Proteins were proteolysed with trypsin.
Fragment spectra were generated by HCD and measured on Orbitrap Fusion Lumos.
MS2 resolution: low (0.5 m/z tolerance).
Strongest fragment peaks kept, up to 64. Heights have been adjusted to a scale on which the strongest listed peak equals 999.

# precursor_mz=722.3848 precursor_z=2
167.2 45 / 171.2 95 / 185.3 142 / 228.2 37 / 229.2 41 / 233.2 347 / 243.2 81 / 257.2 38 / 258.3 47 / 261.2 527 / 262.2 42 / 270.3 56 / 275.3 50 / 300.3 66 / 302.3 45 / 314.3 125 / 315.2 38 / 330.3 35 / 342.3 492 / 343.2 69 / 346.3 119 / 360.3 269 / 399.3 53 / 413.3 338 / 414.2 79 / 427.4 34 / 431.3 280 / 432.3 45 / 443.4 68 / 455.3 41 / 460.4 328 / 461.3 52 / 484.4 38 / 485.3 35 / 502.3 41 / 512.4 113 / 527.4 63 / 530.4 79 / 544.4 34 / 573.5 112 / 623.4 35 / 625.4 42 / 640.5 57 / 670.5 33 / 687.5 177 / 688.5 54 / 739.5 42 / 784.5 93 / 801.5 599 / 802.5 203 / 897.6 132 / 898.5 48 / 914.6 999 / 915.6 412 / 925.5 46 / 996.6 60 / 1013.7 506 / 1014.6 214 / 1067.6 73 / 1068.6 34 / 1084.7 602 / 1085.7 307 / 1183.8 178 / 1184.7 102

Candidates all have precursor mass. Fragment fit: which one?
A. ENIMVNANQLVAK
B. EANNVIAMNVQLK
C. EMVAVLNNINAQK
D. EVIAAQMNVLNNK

It is C, EMVAVLNNINAQK. Matched b and y ion counts: 2 for A, 2 for B, 14 for C and 6 for D.

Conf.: 0.99
What each peak is:
a2 233.2
b2-H2O 243.2
y2-H2O 257.2
y2-NH3 258.3
b2 261.2
y2 275.3
b3-H2O 342.3
y3 346.3
b3 360.3
b4-H2O 413.3
b4 431.3
b4 M+1 432.3
y4-NH3 443.4
y4 460.4
y4 M+1 461.3
a5 502.3
b5-H2O 512.4
b5 530.4
y5 573.5
b6-H2O 625.4
y6-NH3 670.5
y6 687.5
y6 M+1 688.5
b7-H2O 739.5
y7-NH3 784.5
y7 801.5
y7 M+1 802.5
y8-NH3 897.6
y8-NH3 M+1 898.5
y8 914.6
y8 M+1 915.6
y9-NH3 996.6
y9 1013.7
y9 M+1 1014.6
y10-NH3 1067.6
y10-NH3 M+1 1068.6
y10 1084.7
y10 M+1 1085.7
y11 1183.8
y11 M+1 1184.7